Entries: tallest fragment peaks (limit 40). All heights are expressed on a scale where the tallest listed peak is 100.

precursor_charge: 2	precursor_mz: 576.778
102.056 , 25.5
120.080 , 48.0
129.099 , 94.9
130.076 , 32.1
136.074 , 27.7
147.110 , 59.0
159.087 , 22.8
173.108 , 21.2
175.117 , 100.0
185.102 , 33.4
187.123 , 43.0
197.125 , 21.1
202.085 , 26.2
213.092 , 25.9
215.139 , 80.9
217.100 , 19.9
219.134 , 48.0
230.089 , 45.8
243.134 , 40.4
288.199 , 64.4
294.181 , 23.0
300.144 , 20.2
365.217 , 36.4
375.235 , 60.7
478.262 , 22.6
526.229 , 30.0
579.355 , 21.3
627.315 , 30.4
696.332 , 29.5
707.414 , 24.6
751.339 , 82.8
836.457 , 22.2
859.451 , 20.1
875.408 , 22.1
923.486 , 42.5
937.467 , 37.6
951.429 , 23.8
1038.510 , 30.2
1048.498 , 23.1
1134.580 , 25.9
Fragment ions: 102.056 is E immonium; 120.080 is F immonium; 147.110 is y1; 202.085 is a2; 294.181 is y2; 365.217 is y3; 579.355 is y5; 707.414 is y6; 836.457 is y7; 923.486 is y8; 1038.510 is y9
Peptide call: NDSEQTIAFK
Certainty: near certain
Mods: none
Bond coverage: 8 of 9
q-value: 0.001
Neutral mass: 1151.541 Da

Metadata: The digest was prepared with trypsin.